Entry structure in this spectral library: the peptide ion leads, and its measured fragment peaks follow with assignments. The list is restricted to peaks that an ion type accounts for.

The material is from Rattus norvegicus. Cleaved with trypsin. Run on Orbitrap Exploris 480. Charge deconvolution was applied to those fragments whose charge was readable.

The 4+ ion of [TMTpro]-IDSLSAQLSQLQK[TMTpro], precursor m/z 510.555
* 159.076 / 14 = internal SA
* 200.103 / 22 = internal AQ
* 214.155 / 6 = internal QL-CO
* 216.097 / 15 = internal SQ
* 242.150 / 7 = internal QL
* 287.135 / 21 = internal SAQ
* 290.193 / 5 = y2++
* 305.214 / 17 = cleaved tag
* 311.170 / 6 = internal QLS-H2O
* 329.182 / 9 = internal QLS
* 418.298 / 24 = b1+
* 451.319 / 85 = y1+
* 533.324 / 54 = b2+
* 562.351 / 21 = y2-NH3+
* 579.378 / 44 = y2+
* 602.346 / 30 = b3-H2O+
* 620.357 / 100 = b3+
* 692.462 / 30 = y3+
* 733.440 / 25 = b4+
* 802.461 / 37 = b5-H2O+
* 820.472 / 19 = b5+
* 891.511 / 9 = b6+
* 1019.566 / 8 = b7+
* 1020.636 / 7 = y6+
Chance of being right: 99%

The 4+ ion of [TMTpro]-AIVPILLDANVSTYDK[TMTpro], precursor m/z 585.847
* 136.075 / 40 = Imm-Y
* 183.149 / 16 = internal PI-CO
* 186.087 / 4 = internal AN
* 187.071 / 4 = internal DA
* 199.180 / 3 = internal IL-CO
* 211.144 / 12 = internal PI
* 214.118 / 2 = internal NV
* 227.176 / 3 = internal IL
* 229.118 / 4 = internal LD
* 300.154 / 2 = internal LDA
* 301.114 / 6 = internal DAN
* 305.213 / 5 = cleaved tag
* 324.228 / 5 = internal PIL
* 342.201 / 4 = internal LLD
* 348.255 / 1 = a1+
* 372.187 / 1 = internal ANVS
* 376.251 / 27 = b1+
* 400.181 / 2 = internal DANV
* 414.197 / 3 = internal LDAN
* 437.311 / 1 = internal PILL
* 451.319 / 37 = y1+
* 461.339 / 3 = a2+
* 489.334 / 69 = b2+
* 548.336 / 1 = y2-H2O+
* 552.339 / 5 = internal PILLD
* 560.407 / 4 = a3+
* 566.345 / 55 = y2+
* 588.403 / 100 = b3+
* 623.378 / 3 = internal PILLDA
* 685.455 / 16 = b4+
* 729.408 / 13 = y3+
* 798.539 / 36 = b5+
* 830.455 / 11 = y4+
* 911.624 / 14 = b6+
* 917.488 / 12 = y5+
Chance of being right: 99%